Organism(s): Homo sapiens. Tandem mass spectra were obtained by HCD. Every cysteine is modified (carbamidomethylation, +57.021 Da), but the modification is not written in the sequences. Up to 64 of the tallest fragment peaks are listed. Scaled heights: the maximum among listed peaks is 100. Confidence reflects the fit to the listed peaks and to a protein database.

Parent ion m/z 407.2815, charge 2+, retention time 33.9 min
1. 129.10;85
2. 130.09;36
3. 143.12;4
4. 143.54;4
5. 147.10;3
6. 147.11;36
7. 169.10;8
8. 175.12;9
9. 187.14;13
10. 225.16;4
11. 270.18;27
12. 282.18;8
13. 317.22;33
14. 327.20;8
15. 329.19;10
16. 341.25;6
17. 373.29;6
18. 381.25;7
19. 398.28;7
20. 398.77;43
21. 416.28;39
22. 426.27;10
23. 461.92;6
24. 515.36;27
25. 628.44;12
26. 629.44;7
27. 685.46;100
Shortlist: {"KGIVVGIK": 0.99}
PTMs: none
Precursor mass error: +0.1 ppm
Observed mass: 812.548 Da
Residues the ladder does not order: G6-I7
Matched peaks:
129.10,y1-H2O
130.09,y1-NH3
147.11,y1
169.10,b2-NH3
270.18,int GIV
282.18,b3-NH3
317.22,y3
381.25,b4-NH3
398.28,b4
398.77,precursor-NH3(2+)
416.28,y4
515.36,y5
628.44,y6
685.46,y7